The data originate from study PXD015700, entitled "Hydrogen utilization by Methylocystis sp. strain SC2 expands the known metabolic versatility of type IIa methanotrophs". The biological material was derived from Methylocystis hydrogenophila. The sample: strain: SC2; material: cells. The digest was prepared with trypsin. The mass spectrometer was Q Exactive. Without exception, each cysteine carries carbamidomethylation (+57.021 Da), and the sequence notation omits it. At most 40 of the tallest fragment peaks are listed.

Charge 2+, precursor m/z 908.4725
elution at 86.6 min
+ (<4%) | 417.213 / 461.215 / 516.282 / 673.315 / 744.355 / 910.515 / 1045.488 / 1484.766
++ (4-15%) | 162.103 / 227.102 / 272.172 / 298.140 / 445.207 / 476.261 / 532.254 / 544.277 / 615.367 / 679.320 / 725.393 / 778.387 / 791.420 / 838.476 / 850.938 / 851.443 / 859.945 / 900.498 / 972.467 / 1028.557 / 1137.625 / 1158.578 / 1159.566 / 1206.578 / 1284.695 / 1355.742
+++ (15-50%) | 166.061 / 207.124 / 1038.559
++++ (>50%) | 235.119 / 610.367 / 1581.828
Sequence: PHPEAFVEALDPLQPR
Certainty: 0.99
Chemical formula: C83H126N22O24
Calculated mass: 1814.9315 Da
Precursor mass error: -0.6 ppm
Share of listed intensity explained: 80%
Bonds covered: 11 of 15
Protein: assimilatory sulfite reductase (NADPH) (LMG27198_28550, A0A9W6LSR6)
Position in protein: 300-315
Precursor neutral mass: 1814.930 Da
Peak labels: 207.124 is a(2), 227.102 is int(PE), 235.119 is b(2), 272.172 is y(2), 298.140 is int(PEA), 445.207 is int(PEAF), 461.215 is b(4), 532.254 is b(5), 544.277 is int(PEAFV), 610.367 is y(5), 673.315 is int(PEAFVE), 679.320 is b(6), 725.393 is y(6), 778.387 is b(7), 791.420 is y(14) 2+, 838.476 is y(7), 850.938 is y(15)-H2O 2+, 851.443 is y(15)-NH3 2+, 859.945 is y(15) 2+, 1038.559 is y(9), 1137.625 is y(10), 1206.578 is b(11), 1284.695 is y(11), 1355.742 is y(12), 1484.766 is y(13), 1581.828 is y(14)